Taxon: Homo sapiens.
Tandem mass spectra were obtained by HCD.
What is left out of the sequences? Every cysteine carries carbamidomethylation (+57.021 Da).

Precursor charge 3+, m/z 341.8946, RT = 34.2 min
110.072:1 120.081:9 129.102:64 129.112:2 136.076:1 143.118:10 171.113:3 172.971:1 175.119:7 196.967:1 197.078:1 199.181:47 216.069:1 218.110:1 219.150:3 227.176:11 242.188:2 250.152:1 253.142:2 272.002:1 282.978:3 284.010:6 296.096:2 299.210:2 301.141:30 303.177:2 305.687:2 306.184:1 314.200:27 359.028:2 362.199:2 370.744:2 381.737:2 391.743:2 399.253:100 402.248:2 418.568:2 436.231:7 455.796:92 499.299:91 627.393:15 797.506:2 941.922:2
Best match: ILGIKPVQR 99%
Mods: none | Elemental formula: C47H86N14O11 | Protein: Arginine--tRNA ligase, cytoplasmic (RARS1, P54136) | Residues: 651-659 | Protein's organism: Homo sapiens | Neutral mass: 1022.662 Da | Order not shown by the fragments: none
Fragment assignments: y7^2+ = 399.253, y8^2+ = 455.796, y4 = 499.299, a2 = 199.181, y5^2+ = 314.200, y5 = 627.393, b2 = 227.176, internal-LG-CO = 143.118, y1 = 175.119, internal-LG = 171.113, internal-GIK = 299.210, y5-NH3^2+ = 305.687, y7 = 797.506, y6^2+ = 370.744, y3 = 402.248, y2 = 303.177, internal-IK = 242.188, y4^2+ = 250.152